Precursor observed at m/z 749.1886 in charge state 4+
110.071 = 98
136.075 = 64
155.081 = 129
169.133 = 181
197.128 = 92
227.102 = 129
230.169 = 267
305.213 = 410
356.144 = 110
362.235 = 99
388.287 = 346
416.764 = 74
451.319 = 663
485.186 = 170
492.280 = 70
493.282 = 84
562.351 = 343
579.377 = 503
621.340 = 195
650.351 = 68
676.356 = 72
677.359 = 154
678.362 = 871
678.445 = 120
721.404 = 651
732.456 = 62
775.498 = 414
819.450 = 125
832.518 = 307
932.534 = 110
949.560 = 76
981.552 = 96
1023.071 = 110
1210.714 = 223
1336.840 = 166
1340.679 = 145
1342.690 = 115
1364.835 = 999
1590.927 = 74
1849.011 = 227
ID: K[+304.2071]EAGELK[+304.2071]PEEEITVGPVQK[+304.2071]
Confidence in the match: fairly confident, 90%
Lower-ranked matches: [+304.2071]-KEAGELK[+304.2071]PEEEITVGPVQK[+304.2071] [doubtful, 10%]
Localization is not certain.
Calculated mass: 2992.7266 Da; Precursor mass error: -0.4 ppm; Matched intensity: 68%; Bond coverage: 12 of 18; From protein: Coatomer subunit beta (Copb1, Q9JIF7); Stretches of unproven order: K1-E2, A3-E5, P8-E9, T13-V14
Explained peaks (best match): 155.081 GP internal; 169.133 PV-CO internal; 197.128 PV internal; 227.102 PE internal; 305.213 tag ion; 356.144 PEE internal; 416.764 y5 2+; 451.319 y1; 485.186 PEEE internal; 562.351 b2; 579.377 y2; 678.445 y3; 721.404 b14 3+; 732.456 GELK[+304.2071] internal; 775.498 y4; 819.450 b5; 832.518 y5; 932.534 b6; 981.552 b12 2+; 1023.071 b13-H2O 2+; 1336.840 a7; 1364.835 b7; 1590.927 b9; 1849.011 b11

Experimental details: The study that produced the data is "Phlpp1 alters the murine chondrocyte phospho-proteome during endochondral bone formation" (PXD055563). Species: Mus musculus. Conditions of this sample: material: chondrocytes; extract: total protein (unenriched); fraction: 10. Proteolytic enzyme: trypsin. Acquisition instrument: Orbitrap Fusion Lumos.